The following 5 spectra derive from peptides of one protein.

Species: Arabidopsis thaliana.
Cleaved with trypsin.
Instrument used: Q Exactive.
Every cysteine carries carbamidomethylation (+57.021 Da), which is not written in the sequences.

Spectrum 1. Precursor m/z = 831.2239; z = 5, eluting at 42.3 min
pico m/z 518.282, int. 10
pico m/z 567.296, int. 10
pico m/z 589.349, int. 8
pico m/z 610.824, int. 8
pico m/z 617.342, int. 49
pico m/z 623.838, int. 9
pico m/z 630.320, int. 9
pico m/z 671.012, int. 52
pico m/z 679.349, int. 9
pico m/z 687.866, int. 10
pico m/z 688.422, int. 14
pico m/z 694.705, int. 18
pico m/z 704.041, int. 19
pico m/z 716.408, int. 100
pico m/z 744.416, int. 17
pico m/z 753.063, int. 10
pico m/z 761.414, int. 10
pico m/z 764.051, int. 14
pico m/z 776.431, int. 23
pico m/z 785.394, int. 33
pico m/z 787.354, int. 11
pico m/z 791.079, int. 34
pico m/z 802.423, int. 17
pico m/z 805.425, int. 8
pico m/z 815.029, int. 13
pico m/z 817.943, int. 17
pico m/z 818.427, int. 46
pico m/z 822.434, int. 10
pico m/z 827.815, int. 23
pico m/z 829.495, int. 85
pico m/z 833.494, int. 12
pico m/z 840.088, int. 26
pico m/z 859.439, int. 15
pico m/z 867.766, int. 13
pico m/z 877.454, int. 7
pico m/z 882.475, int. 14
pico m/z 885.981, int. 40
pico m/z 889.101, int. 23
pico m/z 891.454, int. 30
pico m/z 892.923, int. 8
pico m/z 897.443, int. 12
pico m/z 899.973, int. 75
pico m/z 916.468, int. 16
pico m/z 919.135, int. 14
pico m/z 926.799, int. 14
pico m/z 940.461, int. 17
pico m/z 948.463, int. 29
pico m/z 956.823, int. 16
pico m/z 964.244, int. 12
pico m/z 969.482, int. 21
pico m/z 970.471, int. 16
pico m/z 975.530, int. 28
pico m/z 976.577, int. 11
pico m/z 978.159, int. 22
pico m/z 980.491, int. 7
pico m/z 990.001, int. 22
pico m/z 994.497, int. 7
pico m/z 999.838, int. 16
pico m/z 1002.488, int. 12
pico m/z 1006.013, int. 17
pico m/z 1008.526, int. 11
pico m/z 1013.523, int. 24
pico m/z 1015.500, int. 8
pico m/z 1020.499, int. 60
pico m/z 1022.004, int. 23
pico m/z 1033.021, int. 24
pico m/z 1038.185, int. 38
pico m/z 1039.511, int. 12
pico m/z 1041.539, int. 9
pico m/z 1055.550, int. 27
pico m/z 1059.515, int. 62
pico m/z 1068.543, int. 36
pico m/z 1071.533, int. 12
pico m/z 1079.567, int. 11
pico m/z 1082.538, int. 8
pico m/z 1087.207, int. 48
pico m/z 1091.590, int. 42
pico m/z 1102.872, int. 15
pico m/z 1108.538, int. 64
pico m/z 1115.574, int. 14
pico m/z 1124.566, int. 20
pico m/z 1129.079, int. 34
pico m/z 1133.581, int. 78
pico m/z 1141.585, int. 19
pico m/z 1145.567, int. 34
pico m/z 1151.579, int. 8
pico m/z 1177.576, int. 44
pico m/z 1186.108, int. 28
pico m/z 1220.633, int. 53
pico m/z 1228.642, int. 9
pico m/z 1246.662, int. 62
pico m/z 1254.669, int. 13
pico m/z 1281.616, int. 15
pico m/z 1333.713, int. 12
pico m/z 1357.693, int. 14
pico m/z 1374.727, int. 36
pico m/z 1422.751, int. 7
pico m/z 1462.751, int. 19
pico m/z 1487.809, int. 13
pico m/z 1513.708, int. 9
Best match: RPYTVVLFDEIEKAHPDVFNM[Oxidation]M[Oxidation]LQILEDGRLTDSK
Conf.: near certain
Labelled peaks:
ion	m/z
b4	518.282
y10^2	567.296
a5	589.349
b10^2	610.824
b5	617.342
y11^2	623.838
b17^3	671.012
y12-NH3^2	679.349
y12^2	687.866
b18^3	704.041
b6	716.408
y13^2	744.416
b19^3	753.063
y7	776.431
y20^3	785.394
b20^3	791.079
prec-CH4SO^5	818.427
b14-H2O^2	822.434
prec-NH3^5	827.815
b7	829.495
b21^3	840.088
b22^3	889.101
y8	891.454
y23^3	897.443
b15^2	899.973
y16-CH4SO^2	916.468
b23^3	926.799
y24^3	940.461
y16^2	948.463
b24^3	969.482
b8	976.577
y25^3	978.159
y17-CH4SO^2	990.001
y9-H2O	1002.488
b17^2	1006.013
y9	1020.499
y17^2	1022.004
b18^2	1055.550
y27^3	1059.515
y18^2	1071.533
b9	1091.590
y28^3	1108.538
y10-H2O	1115.574
b19^2	1129.079
y10	1133.581
y20^2	1177.576
b20^2	1186.108
b10	1220.633
y11-H2O	1228.642
y11	1246.662
y22^2	1281.616
b11	1333.713
y12-NH3	1357.693
y12	1374.727
b12	1462.751
y13	1487.809

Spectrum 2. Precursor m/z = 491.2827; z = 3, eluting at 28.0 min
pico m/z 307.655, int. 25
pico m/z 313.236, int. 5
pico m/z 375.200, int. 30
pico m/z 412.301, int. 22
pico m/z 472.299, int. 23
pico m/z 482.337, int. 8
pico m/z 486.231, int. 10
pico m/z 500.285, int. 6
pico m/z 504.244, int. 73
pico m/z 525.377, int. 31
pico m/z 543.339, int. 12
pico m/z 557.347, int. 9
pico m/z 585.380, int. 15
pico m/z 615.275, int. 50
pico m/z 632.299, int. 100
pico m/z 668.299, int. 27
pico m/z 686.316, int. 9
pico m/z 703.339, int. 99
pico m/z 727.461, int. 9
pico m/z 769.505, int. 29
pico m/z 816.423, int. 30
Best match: AIKVIMLAQEEAR
Conf.: near certain
Labelled peaks:
ion	m/z
y3	375.200
int(KVIM)	472.299
y4-H2O	486.231
y4	504.244
b5	525.377
y5-NH3	615.275
y5	632.299
y6-NH3	686.316
y6	703.339
b7	769.505
y7	816.423

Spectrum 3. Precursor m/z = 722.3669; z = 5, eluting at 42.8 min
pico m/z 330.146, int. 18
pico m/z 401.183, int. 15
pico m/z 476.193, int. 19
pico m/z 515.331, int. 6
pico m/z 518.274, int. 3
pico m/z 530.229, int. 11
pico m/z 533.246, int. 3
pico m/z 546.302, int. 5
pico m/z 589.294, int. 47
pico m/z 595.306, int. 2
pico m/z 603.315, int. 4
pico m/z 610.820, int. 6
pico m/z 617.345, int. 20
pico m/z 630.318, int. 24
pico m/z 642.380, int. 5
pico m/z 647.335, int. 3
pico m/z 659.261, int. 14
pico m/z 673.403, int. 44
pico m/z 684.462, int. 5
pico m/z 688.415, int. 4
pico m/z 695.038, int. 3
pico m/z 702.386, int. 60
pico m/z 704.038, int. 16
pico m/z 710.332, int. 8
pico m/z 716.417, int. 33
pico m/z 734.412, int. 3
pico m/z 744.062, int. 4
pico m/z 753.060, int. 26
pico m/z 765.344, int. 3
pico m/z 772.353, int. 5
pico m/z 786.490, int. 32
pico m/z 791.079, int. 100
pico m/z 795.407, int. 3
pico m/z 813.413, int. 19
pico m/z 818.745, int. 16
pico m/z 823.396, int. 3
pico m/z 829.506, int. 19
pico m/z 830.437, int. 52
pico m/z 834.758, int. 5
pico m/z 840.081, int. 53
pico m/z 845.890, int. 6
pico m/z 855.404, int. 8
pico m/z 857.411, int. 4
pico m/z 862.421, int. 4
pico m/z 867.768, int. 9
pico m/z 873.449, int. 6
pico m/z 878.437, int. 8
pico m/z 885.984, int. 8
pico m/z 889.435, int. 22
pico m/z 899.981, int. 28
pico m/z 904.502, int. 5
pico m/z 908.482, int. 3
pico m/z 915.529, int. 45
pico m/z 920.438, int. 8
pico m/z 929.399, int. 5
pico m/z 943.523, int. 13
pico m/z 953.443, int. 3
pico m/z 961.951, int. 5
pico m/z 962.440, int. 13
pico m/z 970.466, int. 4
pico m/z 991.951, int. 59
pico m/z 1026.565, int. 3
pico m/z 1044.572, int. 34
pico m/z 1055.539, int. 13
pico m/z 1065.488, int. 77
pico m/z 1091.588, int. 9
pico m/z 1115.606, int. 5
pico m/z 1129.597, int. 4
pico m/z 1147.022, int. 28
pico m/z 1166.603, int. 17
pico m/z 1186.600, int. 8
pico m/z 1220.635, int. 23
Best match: RPYTVVLFDEIEKAHPDVFNM[Oxidation]M[Oxidation]LQILEDGR
Conf.: near certain
Labelled peaks:
ion	m/z
y3-NH3	330.146
b4	518.274
b9^2	546.302
y5	589.294
b10^2	610.820
b5	617.345
a6	688.415
y6	702.386
b18^3	704.038
b6	716.417
b19^3	753.060
b20^3	791.079
y7-NH3	813.413
b7	829.506
y7	830.437
b21^3	840.081
b15^2	899.981
y8	943.523
y9-CH4SO	1026.565
b18^2	1055.539
b9	1091.588
b10	1220.635

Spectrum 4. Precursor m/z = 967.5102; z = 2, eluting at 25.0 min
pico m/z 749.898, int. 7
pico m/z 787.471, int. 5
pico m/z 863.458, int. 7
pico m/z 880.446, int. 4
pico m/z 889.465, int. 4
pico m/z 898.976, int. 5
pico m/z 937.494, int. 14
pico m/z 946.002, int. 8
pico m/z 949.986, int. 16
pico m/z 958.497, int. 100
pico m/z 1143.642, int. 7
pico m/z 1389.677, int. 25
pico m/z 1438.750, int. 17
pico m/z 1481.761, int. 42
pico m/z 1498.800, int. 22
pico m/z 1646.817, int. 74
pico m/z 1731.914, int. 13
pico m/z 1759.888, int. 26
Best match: HAQVPEEARELEKELR
Conf.: near certain
Labelled peaks:
ion	m/z
y12^2	749.898
y6	787.471
y14^2	863.458
b15^2	880.446
y15^2	898.976
prec-H2O^2	958.497
y9	1143.642
b12	1389.677
y12-NH3	1481.761
y12	1498.800
b14	1646.817
b15	1759.888

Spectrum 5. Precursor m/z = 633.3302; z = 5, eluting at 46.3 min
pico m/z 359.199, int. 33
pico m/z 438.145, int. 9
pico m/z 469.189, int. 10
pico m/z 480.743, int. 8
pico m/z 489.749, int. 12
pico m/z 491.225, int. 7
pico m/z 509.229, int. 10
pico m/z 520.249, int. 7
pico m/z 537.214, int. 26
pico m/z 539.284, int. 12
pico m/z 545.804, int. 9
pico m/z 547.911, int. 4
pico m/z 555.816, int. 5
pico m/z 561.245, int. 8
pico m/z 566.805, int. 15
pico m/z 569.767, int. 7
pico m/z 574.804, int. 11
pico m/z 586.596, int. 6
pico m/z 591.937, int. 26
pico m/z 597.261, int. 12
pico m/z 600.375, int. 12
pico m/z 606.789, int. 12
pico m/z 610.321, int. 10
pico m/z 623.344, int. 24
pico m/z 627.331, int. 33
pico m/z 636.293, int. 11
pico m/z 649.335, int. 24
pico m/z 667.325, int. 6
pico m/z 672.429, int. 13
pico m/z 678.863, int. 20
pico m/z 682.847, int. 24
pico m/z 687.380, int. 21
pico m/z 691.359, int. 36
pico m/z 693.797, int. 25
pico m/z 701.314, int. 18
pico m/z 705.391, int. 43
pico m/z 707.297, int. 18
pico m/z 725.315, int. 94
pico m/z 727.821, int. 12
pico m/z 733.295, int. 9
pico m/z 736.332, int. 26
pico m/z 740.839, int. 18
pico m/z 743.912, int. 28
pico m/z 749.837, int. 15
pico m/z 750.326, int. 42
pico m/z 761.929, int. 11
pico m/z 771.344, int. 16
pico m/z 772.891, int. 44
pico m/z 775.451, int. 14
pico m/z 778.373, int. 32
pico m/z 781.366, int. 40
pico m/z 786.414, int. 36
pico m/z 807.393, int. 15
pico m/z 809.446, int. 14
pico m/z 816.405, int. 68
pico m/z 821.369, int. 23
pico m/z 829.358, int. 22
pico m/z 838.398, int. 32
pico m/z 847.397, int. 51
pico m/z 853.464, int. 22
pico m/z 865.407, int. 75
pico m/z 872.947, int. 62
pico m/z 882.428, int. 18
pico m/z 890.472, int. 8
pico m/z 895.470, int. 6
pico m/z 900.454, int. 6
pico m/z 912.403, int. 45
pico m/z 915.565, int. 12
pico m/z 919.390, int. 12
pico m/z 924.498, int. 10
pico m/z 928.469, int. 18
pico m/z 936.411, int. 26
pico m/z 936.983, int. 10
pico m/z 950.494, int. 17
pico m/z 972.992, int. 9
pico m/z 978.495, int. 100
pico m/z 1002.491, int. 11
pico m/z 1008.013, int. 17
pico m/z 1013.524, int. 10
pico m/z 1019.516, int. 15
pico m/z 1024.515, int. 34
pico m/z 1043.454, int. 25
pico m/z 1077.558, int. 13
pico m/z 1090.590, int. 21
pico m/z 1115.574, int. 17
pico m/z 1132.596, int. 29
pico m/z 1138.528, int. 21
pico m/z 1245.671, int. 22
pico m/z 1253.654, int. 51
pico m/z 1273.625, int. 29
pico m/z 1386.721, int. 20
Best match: LRYTDESLVAAAQLSYQYISDRFLPDK
Conf.: near certain
Labelled peaks:
ion	m/z
y3	359.199
b8-H2O^2	480.743
b8^2	489.749
b9^2	539.284
y9^2	545.804
b10^2	574.804
b11^2	610.321
y10^2	627.331
b5	649.335
y11-NH3^2	682.847
y11^2	691.359
y12^2	772.891
y6	775.451
b6	778.373
y13-H2O^2	807.393
y13^2	816.405
b7-H2O	847.397
b7	865.407
y14^2	872.947
y7	890.472
y15-NH3^2	928.469
y15^2	936.983
a8	950.494
b8	978.495
y17^2	1008.013
b9	1077.558
y9	1090.590
y10	1253.654
b12-NH3	1273.625

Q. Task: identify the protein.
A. Chaperone protein ClpC1, chloroplastic (CLPC1, Q9FI56).

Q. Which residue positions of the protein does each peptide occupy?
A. AIKVIMLAQEEAR (102-114), LRYTDESLVAAAQLSYQYISDRFLPDK (458-484), HAQVPEEARELEKELR (500-515), RPYTVVLFDEIEKAHPDVFNMMLQILEDGR (709-738), RPYTVVLFDEIEKAHPDVFNMMLQILEDGRLTDSK (709-743).

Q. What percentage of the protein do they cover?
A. 10% coverage, from 91 of 929 residues.